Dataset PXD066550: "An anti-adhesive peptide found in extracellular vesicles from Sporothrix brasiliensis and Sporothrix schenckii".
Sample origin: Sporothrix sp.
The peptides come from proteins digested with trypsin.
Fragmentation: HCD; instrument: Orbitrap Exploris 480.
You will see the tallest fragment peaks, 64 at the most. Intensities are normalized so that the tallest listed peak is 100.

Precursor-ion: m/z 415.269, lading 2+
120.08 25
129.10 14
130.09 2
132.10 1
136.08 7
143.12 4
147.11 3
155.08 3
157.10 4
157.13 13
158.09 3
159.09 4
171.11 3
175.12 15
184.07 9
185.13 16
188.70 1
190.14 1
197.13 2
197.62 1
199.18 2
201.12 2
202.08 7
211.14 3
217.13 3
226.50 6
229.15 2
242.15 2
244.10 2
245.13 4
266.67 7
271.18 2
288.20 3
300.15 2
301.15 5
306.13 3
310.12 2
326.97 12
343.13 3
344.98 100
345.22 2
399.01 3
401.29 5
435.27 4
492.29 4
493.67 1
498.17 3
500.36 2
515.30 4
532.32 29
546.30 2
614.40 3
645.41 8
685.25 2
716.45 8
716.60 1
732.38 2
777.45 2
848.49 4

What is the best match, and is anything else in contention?
LALPFLR
Estimated confidence: near certain, 99%
Other contenders: none close

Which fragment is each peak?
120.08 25 [imm. F]
129.10 14 [unknown]
130.09 2 [unknown]
132.10 1 [unknown]
136.08 7 [unknown]
143.12 4 [unknown]
147.11 3 [unknown]
155.08 3 [unknown]
157.10 4 [unknown]
157.13 13 [a2]
158.09 3 [y1-NH3]
159.09 4 [unknown]
171.11 3 [unknown]
175.12 15 [y1]
184.07 9 [unknown]
185.13 16 [b2]
188.70 1 [unknown]
190.14 1 [unknown]
197.13 2 [unknown]
197.62 1 [unknown]
199.18 2 [unknown]
201.12 2 [unknown]
202.08 7 [unknown]
211.14 3 [unknown]
217.13 3 [unknown]
226.50 6 [unknown]
229.15 2 [unknown]
242.15 2 [unknown]
244.10 2 [unknown]
245.13 4 [unknown]
266.67 7 [y4++]
271.18 2 [y2-NH3]
288.20 3 [y2]
300.15 2 [unknown]
301.15 5 [unknown]
306.13 3 [unknown]
310.12 2 [unknown]
326.97 12 [unknown]
343.13 3 [unknown]
344.98 100 [unknown]
345.22 2 [unknown]
399.01 3 [unknown]
401.29 5 [unknown]
435.27 4 [y3]
492.29 4 [unknown]
493.67 1 [unknown]
498.17 3 [unknown]
500.36 2 [unknown]
515.30 4 [y4-NH3]
532.32 29 [y4]
546.30 2 [unknown]
614.40 3 [unknown]
645.41 8 [y5]
685.25 2 [unknown]
716.45 8 [unknown]
716.60 1 [unknown]
732.38 2 [unknown]
777.45 2 [unknown]
848.49 4 [unknown]

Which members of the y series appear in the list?
y1, y2, y3, y4 and y5.